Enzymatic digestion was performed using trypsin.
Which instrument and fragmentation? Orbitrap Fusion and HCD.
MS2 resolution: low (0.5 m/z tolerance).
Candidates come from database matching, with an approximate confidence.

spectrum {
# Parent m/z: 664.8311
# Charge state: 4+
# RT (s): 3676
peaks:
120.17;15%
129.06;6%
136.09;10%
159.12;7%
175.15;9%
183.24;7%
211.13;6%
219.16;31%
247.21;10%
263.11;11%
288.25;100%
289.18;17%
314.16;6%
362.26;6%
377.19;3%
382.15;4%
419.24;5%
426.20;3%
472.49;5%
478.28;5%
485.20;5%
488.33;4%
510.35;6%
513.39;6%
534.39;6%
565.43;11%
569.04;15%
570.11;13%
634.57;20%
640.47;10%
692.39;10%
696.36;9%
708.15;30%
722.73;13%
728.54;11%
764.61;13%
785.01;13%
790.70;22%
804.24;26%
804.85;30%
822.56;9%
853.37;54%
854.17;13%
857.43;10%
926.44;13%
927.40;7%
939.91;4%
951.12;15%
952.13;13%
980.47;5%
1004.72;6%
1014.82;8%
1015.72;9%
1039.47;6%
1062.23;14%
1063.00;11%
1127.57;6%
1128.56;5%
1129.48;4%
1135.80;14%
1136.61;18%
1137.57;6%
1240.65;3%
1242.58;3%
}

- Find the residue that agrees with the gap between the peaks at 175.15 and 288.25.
  For a gap of 113.10, the match is leucine or isoleucine (L/I), with residue mass 113.08.

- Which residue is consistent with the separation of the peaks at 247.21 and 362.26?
  A difference of 115.05 is observed; it matches aspartate (D), residue mass 115.03.

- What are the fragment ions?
  120.17 = F immonium; 175.15 = y1+; 219.16 = a2+; 247.21 = b2+; 288.25 = y2+; 362.26 = b3+; 472.49 = y11+++; 513.39 = y8++; 565.43 = b9++; 634.57 = y10++ or y15+++; 708.15 = y11++; 722.73 = y17+++; 764.61 = y12++; 790.70 = b19+++; 804.24 = y19+++; 853.37 = y20+++; 857.43 = a7+; 951.12 = y15++; 1127.57 = b18++; 1242.58 = b10+

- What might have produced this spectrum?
  VFDEHKEEDLFELSHRLEDIR
Chance of being right: 99%

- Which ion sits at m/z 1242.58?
  m/z 1242.58: b10+, the first 10 residues (VFDEHKEEDL), charge 1+.

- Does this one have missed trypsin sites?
  The number of missed sites is 2: after K6 and R16.